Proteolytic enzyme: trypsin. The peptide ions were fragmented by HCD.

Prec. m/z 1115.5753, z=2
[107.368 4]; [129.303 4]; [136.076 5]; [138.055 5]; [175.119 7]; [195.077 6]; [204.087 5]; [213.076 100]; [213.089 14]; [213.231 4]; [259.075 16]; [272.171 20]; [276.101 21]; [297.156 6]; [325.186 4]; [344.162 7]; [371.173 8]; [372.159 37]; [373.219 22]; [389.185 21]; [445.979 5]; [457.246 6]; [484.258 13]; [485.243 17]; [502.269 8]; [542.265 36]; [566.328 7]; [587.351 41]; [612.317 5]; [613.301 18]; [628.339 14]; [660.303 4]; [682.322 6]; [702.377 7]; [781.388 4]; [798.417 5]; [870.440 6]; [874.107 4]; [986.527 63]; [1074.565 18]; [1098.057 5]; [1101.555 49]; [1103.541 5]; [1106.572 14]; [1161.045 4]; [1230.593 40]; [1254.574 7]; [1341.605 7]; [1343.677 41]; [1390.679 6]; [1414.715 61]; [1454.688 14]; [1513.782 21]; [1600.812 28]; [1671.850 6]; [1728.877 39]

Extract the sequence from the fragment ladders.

The precursor at m/z 1115.5753, charge 2+, has a neutral mass of 2229.136 Da.

Start at 19.018 (water plus a proton) and follow the y series from the C-terminus:
y1 175.119: +156.101 = R
y2 272.171: +97.052 = P
y3 373.219: +101.048 = T
y5 587.351: +214.132 = maybe L/I + T; order not shown
y6 702.377: +115.026 = D
y? 986.527: +284.150 = maybe Q + R; order not shown
y? 1101.555: +115.028 = a gap consistent with D
y? 1230.593: +129.038 = E
y? 1343.677: +113.084 = L/I
y? 1414.715: +71.038 = A
y? 1513.782: +99.067 = V
y? 1600.812: +87.030 = S
y? 1671.850: +71.038 = A
y? 1728.877: +57.027 = G
Intact peptide (MH+) less the final y ion: 501.27 = a gap, left open

The b series goes from the N-terminus, and its starting value is a proton (1.007):
b2 276.101: +275.094 = maybe M(+15.99) + Q; order not shown
b3 389.185: +113.084 = L/I
b4 502.269: +113.084 = L/I

Putting the steps together: (275.094 Da)LLGASVALE(115.028 Da)(284.150 Da)D(214.132 Da)TPR. This is not a full sequence. Mass does not tell L from I, so L stands for either.

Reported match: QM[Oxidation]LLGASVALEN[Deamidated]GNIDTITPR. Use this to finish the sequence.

275.094 Da is QM[Oxidation], whose residues add up to 275.094.
115.028 Da is N[Deamidated], whose residues add up to 115.027.
284.150 Da is GNI, whose residues add up to 284.148.
214.132 Da is TI, whose residues add up to 214.132.
The peptide's calculated mass is 2229.131 Da.

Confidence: firm
Matched peaks:
y1 175.119
b2-NH3 259.075
y2 272.171
b2 276.101
b3-CH4SO 325.186
b3-H2O 371.173
b3-NH3 372.159
y3 373.219
b3 389.185
b4-H2O 484.258
b4-NH3 485.243
b4 502.269
b5-NH3 542.265
b6-CH4SO 566.328
y5 587.351
b6-H2O 612.317
b6-NH3 613.301
y6 702.377
b8-H2O 798.417
b9-NH3 870.440
y9 986.527
y10 1101.555
parent-H2O++ 1106.572
y11 1230.593
y12 1343.677
y13 1414.715
y14 1513.782
y15 1600.812
y16 1671.850
y17 1728.877